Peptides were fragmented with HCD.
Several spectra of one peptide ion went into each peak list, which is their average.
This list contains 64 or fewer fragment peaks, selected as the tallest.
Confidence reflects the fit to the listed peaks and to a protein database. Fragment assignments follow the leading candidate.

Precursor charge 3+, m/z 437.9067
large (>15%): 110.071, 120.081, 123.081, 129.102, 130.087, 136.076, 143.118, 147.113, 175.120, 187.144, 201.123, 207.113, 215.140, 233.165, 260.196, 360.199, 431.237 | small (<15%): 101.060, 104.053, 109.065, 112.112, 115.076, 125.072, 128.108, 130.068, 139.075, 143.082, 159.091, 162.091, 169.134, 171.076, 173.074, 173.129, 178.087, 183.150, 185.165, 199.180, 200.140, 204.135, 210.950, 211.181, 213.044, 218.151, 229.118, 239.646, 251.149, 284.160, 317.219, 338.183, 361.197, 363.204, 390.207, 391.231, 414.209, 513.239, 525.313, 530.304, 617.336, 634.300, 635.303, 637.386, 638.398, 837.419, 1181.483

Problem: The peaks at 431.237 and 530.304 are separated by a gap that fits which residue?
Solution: It works out to 99.067, which fits valine (V) (residue mass 99.068).

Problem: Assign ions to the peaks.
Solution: imm F 120.081, imm Y 136.076, y1 175.120, a2 187.144, b2 215.140, y3 360.199, y3 iso1 361.197, y4-NH3 414.209, y4 431.237, y5 530.304, y6 617.336, y8 837.419

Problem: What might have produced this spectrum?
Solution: TLFLGYSVAGQR
Estimated confidence: almost certain, 99%

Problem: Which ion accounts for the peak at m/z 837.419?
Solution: At m/z 837.419 the ion is y8, which denotes the last 8 residues (GYSVAGQR), charge 1+.